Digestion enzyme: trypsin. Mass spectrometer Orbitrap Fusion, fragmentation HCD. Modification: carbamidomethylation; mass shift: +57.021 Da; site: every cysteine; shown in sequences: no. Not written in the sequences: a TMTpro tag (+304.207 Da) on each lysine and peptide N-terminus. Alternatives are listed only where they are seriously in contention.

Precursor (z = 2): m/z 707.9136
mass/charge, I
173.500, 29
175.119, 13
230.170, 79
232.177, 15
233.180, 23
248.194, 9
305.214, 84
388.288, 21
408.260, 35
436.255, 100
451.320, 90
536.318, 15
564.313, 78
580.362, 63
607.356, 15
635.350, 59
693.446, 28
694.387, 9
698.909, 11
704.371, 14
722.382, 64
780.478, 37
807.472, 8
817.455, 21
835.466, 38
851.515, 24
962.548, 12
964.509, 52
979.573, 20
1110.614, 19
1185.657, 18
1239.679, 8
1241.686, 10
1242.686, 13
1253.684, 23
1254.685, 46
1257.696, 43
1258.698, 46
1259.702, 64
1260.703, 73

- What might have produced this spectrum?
  MQASIEK (99%)

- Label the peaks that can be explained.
  451.320 = y1, 580.362 = y2, 693.446 = y3, 780.478 = y4, 851.515 = y5, 979.573 = y6, 436.255 = b1, 564.313 = b2, 635.350 = b3, 722.382 = b4, 835.466 = b5, 964.509 = b6, 962.548 = y6-NH3, 704.371 = b4-H2O, 817.455 = b5-H2O, 408.260 = a1, 536.318 = a2, 607.356 = a3, 694.387 = a4, 807.472 = a5, 698.909 = precursor-H2O^2, 305.214 = whole tag

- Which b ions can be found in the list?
  b1, b2, b3, b4, b5 and b6.

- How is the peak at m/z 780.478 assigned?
  The peak at m/z 780.478 is y4: the last 4 residues (SIEK), charge 1+.